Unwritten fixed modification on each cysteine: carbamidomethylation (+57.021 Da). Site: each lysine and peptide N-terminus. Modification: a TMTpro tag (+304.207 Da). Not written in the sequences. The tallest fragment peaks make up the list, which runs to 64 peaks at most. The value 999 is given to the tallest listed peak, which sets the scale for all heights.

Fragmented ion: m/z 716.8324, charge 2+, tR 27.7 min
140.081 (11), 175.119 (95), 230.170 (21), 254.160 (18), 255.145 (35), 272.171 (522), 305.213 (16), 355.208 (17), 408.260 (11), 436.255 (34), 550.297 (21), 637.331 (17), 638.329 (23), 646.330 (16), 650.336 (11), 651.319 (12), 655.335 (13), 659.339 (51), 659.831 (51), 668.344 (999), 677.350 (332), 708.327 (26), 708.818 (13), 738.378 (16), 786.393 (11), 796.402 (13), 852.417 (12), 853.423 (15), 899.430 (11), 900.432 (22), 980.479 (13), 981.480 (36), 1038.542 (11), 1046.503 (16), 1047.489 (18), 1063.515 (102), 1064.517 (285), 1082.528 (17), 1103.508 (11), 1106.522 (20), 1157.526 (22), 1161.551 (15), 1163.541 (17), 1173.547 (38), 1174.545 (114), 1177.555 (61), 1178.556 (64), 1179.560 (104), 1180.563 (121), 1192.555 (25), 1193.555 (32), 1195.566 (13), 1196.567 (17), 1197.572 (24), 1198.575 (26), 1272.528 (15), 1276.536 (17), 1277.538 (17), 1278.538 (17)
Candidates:
  MNSTGGQT(+79.97)PR 99%
Molecular formula: C48[13C]7H95N16[15N]2O22PS
Theoretical neutral mass: 1431.6502 Da
Share of listed intensity explained: 25%
Cleavages seen: 8 of 9
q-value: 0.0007
From protein: Protein IWS1 homolog (IWS1, Q96ST2)
Species: Homo sapiens
Measured neutral mass: 1431.650 Da
Order taken from the database: none
Peak labels:
140.081 11 ?
175.119 95 y1
230.170 21 ?
254.160 18 y2-H2O
255.145 35 y2-NH3
272.171 522 y2
305.213 16 whole tag
355.208 17 y3-H3PO4
408.260 11 a1
436.255 34 b1
550.297 21 b2
637.331 17 b3
638.329 23 ?
646.330 16 ?
650.336 11 ?
651.319 12 ?
655.335 13 ?
659.339 51 ?
659.831 51 ?
668.344 999 ?
677.350 332 ?
708.327 26 ?
708.818 13 ?
738.378 16 b4
786.393 11 ?
796.402 13 ?
852.417 12 b6
853.423 15 ?
899.430 11 y9-H3PO4
900.432 22 ?
980.479 13 b7
981.480 36 ?
1038.542 11 ?
1046.503 16 ?
1047.489 18 ?
1063.515 102 b8-H3PO4
1064.517 285 ?
1082.528 17 ?
1103.508 11 ?
1106.522 20 ?
1157.526 22 ?
1161.551 15 ?
1163.541 17 ?
1173.547 38 ?
1174.545 114 ?
1177.555 61 ?
1178.556 64 ?
1179.560 104 ?
1180.563 121 ?
1192.555 25 ?
1193.555 32 ?
1195.566 13 ?
1196.567 17 ?
1197.572 24 ?
1198.575 26 ?
1272.528 15 ?
1276.536 17 ?
1277.538 17 ?
1278.538 17 ?

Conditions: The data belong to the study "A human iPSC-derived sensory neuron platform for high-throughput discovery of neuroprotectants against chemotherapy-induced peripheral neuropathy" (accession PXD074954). Sample: Homo sapiens. Conditions of this sample: run type: fraction series; extract: Fe-NTA phosphopeptide enrichment; fraction: 14. Digestion: trypsin. Instrument: Orbitrap Ascend (fragmentation by HCD).